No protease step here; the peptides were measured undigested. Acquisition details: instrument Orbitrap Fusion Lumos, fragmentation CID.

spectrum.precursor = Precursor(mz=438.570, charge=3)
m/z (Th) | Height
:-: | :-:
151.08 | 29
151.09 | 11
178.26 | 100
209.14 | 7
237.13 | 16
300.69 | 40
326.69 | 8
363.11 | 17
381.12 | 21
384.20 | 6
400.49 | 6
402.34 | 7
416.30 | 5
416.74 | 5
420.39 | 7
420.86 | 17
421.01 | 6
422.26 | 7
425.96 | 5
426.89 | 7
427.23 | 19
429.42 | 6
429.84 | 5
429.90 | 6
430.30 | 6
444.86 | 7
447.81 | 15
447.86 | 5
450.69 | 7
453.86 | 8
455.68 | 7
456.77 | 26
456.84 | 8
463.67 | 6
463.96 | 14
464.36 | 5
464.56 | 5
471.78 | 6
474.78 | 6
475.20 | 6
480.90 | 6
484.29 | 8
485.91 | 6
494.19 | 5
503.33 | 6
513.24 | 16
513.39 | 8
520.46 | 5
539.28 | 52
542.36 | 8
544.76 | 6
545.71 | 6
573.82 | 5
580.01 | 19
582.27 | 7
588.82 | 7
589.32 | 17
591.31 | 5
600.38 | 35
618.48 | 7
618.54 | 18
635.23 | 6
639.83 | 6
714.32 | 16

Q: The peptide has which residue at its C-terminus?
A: K, lysine.

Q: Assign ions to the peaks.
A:
y3 +IRK: 416.30
y4 +S: 503.33
y5 +P: 600.38
y5 2+: 300.69
y9 2+: 539.28
y10 2+ +V: 588.82
b2 +HV: 237.13
b3 +F: 384.20
b4 +E: 513.24
b6 +SN: 714.32
b5-H2O: 582.27
a2: 209.14

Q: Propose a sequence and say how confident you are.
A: HVFESNPSIRK, probability 0.99

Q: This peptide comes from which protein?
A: Nuclear respiratory factor 1 (NRF1, Q16656), residues 95 to 105.

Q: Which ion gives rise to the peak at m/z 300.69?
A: The ion observed at m/z 300.69 is y5 2+. It represents the last 5 residues (PSIRK), charge 2+.

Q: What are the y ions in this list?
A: y3, y4, y5, y9 and y10.